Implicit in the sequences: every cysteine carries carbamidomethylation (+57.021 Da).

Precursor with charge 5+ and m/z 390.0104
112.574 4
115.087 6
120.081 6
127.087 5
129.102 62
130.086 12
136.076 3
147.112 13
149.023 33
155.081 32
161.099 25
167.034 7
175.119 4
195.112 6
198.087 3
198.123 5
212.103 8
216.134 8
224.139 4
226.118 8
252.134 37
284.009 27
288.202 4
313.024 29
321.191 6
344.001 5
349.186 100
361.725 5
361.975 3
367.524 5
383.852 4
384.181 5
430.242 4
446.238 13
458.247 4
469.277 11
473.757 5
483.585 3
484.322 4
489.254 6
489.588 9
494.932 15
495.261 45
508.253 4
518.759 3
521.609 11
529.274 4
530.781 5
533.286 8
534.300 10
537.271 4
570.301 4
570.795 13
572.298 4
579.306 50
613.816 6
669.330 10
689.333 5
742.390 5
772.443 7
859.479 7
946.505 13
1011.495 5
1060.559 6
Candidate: PGPPPQSKPNSSFRPPQK [0.99]
Modified residues: none
Monoisotopic mass: 1945.0170 Da
Backbone bonds with an ion: 12 of 17
Annotated peaks: 147.112 y1 | 469.277 y4 | 772.443 y6 | 859.479 y7 | 430.242 y7^2 | 946.505 y8 | 473.757 y8^2 | 1060.559 y9 | 530.781 y9^2 | 579.306 y10^2 | 458.247 y12^3 | 533.286 y14^3 | 155.081 b2 | 252.134 b3 | 349.186 b4 | 446.238 b5 | 129.102 y1-H2O | 130.086 y1-NH3 | 570.301 y10-H2O^2 | 570.795 y10-NH3^2 | 742.390 y13-NH3^2 | 127.087 a2 | 224.139 a3 | 321.191 a4 | 195.112 PP internal | 198.123 PQ-CO internal | 212.103 PN internal | 216.134 SK internal | 226.118 PQ internal | 689.333 PNSSFR internal | 120.081 immonium F

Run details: The sample material stems from Homo sapiens. Digested with trypsin. Precursors were fragmented using HCD.